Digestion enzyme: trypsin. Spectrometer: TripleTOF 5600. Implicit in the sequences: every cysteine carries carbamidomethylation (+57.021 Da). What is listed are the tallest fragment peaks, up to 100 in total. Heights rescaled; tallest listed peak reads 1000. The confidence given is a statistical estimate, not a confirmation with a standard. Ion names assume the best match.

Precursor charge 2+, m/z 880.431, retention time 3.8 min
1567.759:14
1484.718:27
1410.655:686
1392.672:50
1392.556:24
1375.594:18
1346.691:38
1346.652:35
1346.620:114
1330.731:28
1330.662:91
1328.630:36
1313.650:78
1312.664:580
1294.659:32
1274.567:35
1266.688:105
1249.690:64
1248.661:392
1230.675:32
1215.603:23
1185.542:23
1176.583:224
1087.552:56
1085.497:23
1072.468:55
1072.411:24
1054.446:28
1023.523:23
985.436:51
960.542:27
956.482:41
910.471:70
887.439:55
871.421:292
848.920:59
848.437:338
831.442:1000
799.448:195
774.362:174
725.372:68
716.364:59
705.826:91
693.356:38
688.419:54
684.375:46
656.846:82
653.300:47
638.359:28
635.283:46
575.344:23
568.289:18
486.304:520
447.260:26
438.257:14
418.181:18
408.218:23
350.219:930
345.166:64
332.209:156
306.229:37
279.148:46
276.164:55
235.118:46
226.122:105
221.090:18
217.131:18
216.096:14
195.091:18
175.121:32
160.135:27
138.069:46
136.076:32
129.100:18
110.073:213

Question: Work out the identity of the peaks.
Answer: 175.12 y1 | 276.16 y2 | 486.30 y4 | 653.30 y5 | 985.44 y8 | 1072.47 y9 | 1185.54 y10 | 1410.66 y12 | 705.83 y12(2+) | 774.36 y13(2+) | 350.22 b3 | 575.34 b5 | 688.42 b6 | 960.54 b9 | 1274.57 b11 | 1484.72 b13 | 635.28 y5-H2O | 887.44 y8-H3PO4 | 1054.45 y9-H2O | 1087.55 y10-H3PO4 | 1215.60 y11-H3PO4 | 1312.66 y12-H3PO4 | 1346.65 y12-CH4SO | 1392.67 y12-H2O | 656.85 y12-H3PO4(2+) | 725.37 y13-H3PO4(2+) | 332.21 b3-H2O | 408.22 b8-NH3(2+) | 1176.58 b11-H3PO4 | 1567.76 b14-H2O | 831.44 prec-H3PO4(2+) | 848.44 prec-CH4SO(2+) | 871.42 prec-H2O(2+) | 226.12 int PQ | 235.12 int HP | 110.07 Imm-H

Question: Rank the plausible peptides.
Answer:
  VLHPQLSGQM(+15.99)S(+79.97)PLTR: high, 99%